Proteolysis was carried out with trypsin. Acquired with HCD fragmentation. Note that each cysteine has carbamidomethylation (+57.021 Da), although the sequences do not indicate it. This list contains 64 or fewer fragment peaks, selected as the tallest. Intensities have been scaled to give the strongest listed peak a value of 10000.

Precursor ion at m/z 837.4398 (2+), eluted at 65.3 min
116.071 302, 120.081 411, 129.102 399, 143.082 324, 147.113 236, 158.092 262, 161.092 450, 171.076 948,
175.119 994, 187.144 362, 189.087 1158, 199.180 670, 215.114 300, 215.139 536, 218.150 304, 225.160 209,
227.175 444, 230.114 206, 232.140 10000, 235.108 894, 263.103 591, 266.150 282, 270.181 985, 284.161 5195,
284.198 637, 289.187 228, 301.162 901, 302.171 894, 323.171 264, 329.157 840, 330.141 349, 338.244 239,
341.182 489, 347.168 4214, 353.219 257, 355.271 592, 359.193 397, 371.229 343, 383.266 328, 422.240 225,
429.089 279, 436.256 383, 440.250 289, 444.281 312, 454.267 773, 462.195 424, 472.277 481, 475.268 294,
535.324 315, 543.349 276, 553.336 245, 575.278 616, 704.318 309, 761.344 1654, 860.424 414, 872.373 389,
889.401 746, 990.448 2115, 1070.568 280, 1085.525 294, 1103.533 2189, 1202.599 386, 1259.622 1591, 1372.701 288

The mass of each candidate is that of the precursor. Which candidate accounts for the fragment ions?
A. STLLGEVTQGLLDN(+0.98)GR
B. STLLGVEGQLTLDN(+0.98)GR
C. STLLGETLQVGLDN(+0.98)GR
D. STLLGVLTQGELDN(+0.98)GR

The peptide is STLLGVLTQGELDN(+0.98)GR (D).

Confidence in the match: near certain, 99%
Fragment matches: {"y2": 232.140, "b3-H2O": 284.161, "y3": 347.168, "y10": 1103.533, "y9": 990.448, "y7": 761.344, "y12": 1259.622, "b2": 189.087, "y1": 175.119, "int. LGV": 270.181, "b2-H2O": 171.076, "b3": 302.171, "y3-H2O": 329.157, "b5-H2O": 454.267, "y8": 889.401, "int. LL-CO": 199.180, "int. LLG": 284.198, "y5": 575.278, "int. TL": 215.139, "b5": 472.277, "a2": 161.092, "int. LL": 227.175, "y4": 462.195, "y8-NH3": 872.373, "y11": 1202.599, "int. TL-CO": 187.144, "y3-NH3": 330.141, "int. GVLT": 371.229, "int. LLGV": 383.266, "a5": 444.281, "y6": 704.318, "y2-NH3": 215.114, "y10-H2O": 1085.525, "y13": 1372.701, "y1-NH3": 158.092, "b6-H2O": 553.336, "int. TQ": 230.114}